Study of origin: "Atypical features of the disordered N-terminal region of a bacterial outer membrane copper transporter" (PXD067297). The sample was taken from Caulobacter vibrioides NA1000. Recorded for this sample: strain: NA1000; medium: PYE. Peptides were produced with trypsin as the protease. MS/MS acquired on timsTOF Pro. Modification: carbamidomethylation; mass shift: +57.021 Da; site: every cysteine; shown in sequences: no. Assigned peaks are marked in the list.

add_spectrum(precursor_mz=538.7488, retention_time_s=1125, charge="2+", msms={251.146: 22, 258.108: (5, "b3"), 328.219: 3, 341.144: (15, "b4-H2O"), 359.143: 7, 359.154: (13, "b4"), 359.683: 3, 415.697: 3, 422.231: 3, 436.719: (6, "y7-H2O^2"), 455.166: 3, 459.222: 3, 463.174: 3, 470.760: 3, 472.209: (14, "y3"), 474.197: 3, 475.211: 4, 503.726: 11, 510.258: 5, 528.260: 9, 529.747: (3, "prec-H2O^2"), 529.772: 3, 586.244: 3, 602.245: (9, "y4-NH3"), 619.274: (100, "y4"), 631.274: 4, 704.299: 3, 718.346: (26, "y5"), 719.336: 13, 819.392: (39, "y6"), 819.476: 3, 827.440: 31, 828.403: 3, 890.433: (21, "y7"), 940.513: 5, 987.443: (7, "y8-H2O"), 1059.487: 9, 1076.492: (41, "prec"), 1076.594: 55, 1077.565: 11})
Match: ADATVFCHR, confident, 99%
Calculated monoisotopic mass: 1075.4869 Da; Precursor error: -3.6 ppm; Explained intensity: 57%; Protein: N-acetylmuramate/N-acetylglucosamine kinase (amgK, Q9A2M2); Protein positions: 216-224; Protein's organism: Caulobacter vibrioides; Cleavage: one end was not made by the enzyme; Order not shown by the fragments: A1-D2, C7-R9